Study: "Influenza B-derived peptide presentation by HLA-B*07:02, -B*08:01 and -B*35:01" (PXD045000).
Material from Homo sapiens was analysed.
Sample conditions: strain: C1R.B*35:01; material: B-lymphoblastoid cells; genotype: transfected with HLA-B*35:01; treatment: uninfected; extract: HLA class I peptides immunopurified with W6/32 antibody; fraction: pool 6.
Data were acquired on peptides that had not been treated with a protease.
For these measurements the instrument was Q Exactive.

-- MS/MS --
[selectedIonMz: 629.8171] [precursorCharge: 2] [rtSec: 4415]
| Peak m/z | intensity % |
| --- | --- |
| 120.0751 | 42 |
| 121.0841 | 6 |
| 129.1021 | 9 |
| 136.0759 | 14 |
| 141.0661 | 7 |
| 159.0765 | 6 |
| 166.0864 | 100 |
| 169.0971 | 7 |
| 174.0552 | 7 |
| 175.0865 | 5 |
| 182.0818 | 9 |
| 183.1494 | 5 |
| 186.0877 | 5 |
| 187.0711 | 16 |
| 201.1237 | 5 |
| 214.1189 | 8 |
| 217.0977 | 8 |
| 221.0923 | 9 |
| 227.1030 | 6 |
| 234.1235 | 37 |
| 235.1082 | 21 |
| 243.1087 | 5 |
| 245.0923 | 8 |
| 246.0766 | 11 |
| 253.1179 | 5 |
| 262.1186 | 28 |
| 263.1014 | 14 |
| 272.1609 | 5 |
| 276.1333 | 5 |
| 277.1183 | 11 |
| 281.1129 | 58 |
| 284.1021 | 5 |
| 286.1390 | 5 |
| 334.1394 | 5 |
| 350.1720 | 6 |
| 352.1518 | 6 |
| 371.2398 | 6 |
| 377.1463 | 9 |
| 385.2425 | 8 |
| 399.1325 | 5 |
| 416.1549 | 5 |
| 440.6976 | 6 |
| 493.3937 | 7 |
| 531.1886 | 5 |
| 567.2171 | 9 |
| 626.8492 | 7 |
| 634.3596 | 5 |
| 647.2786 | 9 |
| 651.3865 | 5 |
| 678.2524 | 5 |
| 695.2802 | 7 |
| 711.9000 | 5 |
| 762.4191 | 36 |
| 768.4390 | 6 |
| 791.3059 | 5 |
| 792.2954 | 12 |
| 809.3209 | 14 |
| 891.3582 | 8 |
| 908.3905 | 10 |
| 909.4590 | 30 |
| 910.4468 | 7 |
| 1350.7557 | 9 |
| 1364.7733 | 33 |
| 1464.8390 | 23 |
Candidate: LPYLFQM[Oxidation]PAY (probable, 90%)
Modifications: oxidation on M7
Precursor error: +7.4 ppm
Intensity explained: 16%
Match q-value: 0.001
Species: Homo sapiens
Observed mass: 1257.620 Da
Ion assignments: y(1) (182.0818); y(2) (253.1179); y(3) (350.1720); b(5) (634.3596); b(6) (762.4191); b(7) (909.4590); y(2)-H2O (235.1082); a(2) (183.1494); imm(Y) (136.0759)